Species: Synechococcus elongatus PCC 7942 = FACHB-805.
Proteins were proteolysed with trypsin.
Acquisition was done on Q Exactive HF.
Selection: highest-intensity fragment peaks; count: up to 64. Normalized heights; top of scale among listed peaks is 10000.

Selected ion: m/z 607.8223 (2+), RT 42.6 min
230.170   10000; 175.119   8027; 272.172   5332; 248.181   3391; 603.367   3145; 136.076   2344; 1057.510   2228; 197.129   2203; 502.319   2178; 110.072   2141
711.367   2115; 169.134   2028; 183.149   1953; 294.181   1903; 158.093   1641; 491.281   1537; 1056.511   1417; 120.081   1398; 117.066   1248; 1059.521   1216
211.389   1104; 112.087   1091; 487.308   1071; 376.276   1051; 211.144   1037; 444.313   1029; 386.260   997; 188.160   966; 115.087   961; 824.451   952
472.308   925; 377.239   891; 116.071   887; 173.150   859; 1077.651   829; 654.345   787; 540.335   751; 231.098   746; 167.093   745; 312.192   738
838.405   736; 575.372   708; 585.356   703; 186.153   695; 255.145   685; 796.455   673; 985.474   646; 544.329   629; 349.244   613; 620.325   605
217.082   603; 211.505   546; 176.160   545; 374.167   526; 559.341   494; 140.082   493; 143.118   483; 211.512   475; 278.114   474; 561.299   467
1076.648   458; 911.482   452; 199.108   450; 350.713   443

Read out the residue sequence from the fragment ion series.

The neutral mass is 1213.630 Da for the 2+ precursor at m/z 607.8223.

y series, reading in from the C-terminus, initial value water plus a proton (19.018):
y1 175.119: +156.101 = R
y 561.299: +386.180 = residues not identified by this step
y 838.405: +277.106 = perhaps N + Y (order unknown)
What remains between the final y ion and the whole peptide (MH+)? 376.23 = F with the terminal +229.16

b-ion series, N-terminus onward, starting at 1.007 (a proton):
b1 377.239: +376.232 = F with the terminal +229.16
b2 491.281: +114.042 = N
b3 654.345: +163.064 = Y
b4 711.367: +57.022 = G
b5 824.451: +113.084 = L/I
b6 911.482: +87.031 = S
Remaining mass between the last b ion and MH+ - H2O: 285.14 = perhaps E + R, or V + W (order unknown)

From b 911.482, y 175.119 and the neutral mass: 129.04 = E

Sequence matched: [+229.1629]-FNYGLSER (theoretical mass 1213.629 Da). Caveat: nothing in these steps tells L from I.

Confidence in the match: confident, 99%
Assigned peaks: imm R-NH3 112.087, imm F 120.081, imm Y 136.076, y1-NH3 158.093, y1 175.119, cleaved tag 230.170, a1 349.244, y3-NH3 374.167, b1 377.239, b2 491.281, y5 561.299, b3 654.345, b4 711.367, a5 796.455, b5 824.451, y7 838.405, b6 911.482